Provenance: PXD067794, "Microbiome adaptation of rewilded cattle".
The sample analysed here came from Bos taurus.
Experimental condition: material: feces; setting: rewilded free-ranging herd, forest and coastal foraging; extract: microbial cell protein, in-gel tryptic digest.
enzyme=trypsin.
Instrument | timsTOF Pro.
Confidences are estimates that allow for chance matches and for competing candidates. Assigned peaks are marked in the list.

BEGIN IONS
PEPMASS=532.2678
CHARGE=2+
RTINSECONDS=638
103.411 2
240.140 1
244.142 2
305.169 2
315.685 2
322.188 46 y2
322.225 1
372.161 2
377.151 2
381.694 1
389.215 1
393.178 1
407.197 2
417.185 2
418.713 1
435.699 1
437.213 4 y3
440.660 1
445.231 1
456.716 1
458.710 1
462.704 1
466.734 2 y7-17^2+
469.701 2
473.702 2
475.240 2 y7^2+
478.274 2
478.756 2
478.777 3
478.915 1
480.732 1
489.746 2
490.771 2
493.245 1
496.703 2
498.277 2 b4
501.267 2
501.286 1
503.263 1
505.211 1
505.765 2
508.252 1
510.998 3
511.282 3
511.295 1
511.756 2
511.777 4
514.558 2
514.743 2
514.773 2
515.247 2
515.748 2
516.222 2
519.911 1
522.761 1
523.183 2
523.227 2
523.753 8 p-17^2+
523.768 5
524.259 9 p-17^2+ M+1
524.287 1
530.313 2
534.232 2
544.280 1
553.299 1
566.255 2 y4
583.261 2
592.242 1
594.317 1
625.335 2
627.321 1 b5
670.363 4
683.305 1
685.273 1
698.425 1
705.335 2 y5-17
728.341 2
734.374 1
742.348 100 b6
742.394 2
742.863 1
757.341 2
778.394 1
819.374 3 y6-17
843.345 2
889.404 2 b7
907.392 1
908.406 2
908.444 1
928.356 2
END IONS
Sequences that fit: {"NLNREDFR": "favoured"}
Observed mass: 1062.521 Da